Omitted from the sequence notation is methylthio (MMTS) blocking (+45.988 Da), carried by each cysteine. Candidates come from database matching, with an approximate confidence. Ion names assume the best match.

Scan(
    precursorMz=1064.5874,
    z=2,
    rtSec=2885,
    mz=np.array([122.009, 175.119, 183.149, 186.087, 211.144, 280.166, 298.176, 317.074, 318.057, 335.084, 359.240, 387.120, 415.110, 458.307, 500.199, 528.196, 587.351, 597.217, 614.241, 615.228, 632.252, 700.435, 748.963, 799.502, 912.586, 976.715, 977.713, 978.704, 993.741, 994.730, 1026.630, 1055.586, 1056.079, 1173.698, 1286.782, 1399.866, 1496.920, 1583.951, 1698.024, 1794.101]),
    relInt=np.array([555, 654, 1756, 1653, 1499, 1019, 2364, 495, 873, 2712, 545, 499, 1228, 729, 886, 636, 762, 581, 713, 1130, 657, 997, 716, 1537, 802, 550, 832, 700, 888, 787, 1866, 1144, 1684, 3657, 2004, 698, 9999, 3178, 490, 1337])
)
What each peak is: 175.12 [y1], 359.24 [y3], 458.31 [y4], 587.35 [y5], 700.44 [y6], 799.50 [y7], 912.59 [y8], 1026.63 [y9], 1173.70 [y10], 1286.78 [y11], 1399.87 [y12], 1496.92 [y13], 748.96 [y13++], 1583.95 [y14], 1794.10 [y16], 186.09 [b2], 335.08 [b3], 632.25 [b6], 317.07 [b3-H2O], 318.06 [b3-NH3], 415.11 [b4-NH3], 528.20 [b5-NH3], 614.24 [b6-H2O], 615.23 [b6-NH3], 1055.59 [precursor-H2O++], 1056.08 [precursor-NH3++], 183.15 [internal PL-CO], 211.14 [internal PL], 280.17 [internal PLS-H2O], 298.18 [internal PLS]
Shortlist:
#1 QGCPLSPLLFNIVLEVLAR	very high, 99%
Error: +0.8 ppm
Share of listed intensity explained: 88%
Bond coverage: 15 of 18
Residues the ladder does not order: Q1-G2, P4-L5, L17-A18

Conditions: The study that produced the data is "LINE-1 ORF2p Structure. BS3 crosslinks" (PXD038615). Species of origin: Homo sapiens. Conditions of this sample: material: purified full-length ORF2p protein; treatment: BS3 cross-linker. Protein cleavage by trypsin. The spectra come from Orbitrap Exploris 480, and fragmentation was by HCD.